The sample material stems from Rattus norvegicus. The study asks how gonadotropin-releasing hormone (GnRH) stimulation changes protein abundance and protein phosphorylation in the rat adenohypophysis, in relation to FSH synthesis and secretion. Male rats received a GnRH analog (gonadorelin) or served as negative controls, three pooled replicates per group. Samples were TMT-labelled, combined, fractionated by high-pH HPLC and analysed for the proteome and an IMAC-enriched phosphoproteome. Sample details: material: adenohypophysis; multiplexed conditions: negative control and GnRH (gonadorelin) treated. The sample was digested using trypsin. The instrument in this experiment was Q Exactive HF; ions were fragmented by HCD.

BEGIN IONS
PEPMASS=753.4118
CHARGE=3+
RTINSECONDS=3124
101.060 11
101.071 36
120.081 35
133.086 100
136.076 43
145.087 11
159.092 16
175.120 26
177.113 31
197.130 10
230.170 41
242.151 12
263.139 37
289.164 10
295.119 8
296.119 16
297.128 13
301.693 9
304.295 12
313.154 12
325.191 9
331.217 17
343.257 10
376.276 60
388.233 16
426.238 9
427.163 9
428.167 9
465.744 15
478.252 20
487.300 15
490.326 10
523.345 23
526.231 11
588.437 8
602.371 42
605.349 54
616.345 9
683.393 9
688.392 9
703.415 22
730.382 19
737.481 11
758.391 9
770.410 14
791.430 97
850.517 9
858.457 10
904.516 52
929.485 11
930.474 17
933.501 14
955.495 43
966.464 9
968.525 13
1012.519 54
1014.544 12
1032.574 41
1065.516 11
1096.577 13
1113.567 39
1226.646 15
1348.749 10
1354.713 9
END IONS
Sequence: (+229.16)-FIDWIQLTGPQNEVVNR
Assignment confidence: 0.99
Chemical formula: C100[13C]4H161N26[15N]O29
Theoretical neutral mass: 2257.2058 Da
Bonds covered: 15 of 16
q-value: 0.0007
Protein match: Coxsackie virus and adenovirus receptor-like 1 (Cxadrl1, G3V9H2)
Species: Rattus norvegicus
Neutral mass: 2257.214 Da
Termini: one end was not made by the enzyme
Fragment annotation: 175.120 [y1], 289.164 [y2], 145.087 [y2(2+)], 388.233 [y3], 487.300 [y4], 616.345 [y5], 730.382 [y6], 858.457 [y7], 955.495 [y8], 478.252 [y8(2+)], 1012.519 [y9], 1113.567 [y10], 1226.646 [y11], 1354.713 [y12], 490.326 [b2], 605.349 [b3], 791.430 [b4], 904.516 [b5], 1032.574 [b6], 242.151 [int IQ], 101.071 [imm. Q], 120.081 [imm. F], 159.092 [imm. W], 230.170 [cleaved tag]